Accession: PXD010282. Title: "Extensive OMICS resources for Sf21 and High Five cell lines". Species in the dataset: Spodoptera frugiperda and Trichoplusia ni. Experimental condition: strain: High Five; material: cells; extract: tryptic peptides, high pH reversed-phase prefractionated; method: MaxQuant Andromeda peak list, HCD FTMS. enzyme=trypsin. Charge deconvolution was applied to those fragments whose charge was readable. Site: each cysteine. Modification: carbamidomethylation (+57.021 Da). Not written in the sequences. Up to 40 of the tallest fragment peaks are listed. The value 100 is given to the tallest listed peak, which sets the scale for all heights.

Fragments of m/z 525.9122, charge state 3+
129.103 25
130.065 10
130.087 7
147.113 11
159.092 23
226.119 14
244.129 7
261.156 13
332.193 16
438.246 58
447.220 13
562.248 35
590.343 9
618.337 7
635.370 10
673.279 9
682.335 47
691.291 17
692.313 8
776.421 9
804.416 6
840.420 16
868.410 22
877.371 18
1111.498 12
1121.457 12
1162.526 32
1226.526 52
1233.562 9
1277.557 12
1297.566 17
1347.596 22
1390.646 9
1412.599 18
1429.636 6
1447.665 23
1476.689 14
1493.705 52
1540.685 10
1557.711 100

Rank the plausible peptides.
QGIRPM[Oxidation]WEDDANK
Confidence in the match: secure, 99%

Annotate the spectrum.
{"129.10": "y1-H2O", "130.09": "y1-NH3", "147.11": "y1", "159.09": "imm. W", "244.13": "y2-NH3", "261.16": "y2", "332.19": "y3", "438.25": "b4-NH3", "447.22": "y4", "562.25": "y5", "673.28": "y6-H2O", "682.34": "b6-NH3", "691.29": "y6", "868.41": "b7-NH3", "877.37": "y7", "1111.50": "b9-H2O", "1121.46": "y9", "1226.53": "b10-H2O", "1277.56": "y10", "1297.57": "b11-H2O", "1390.65": "y11", "1412.60": "b12-NH3", "1447.67": "y12"}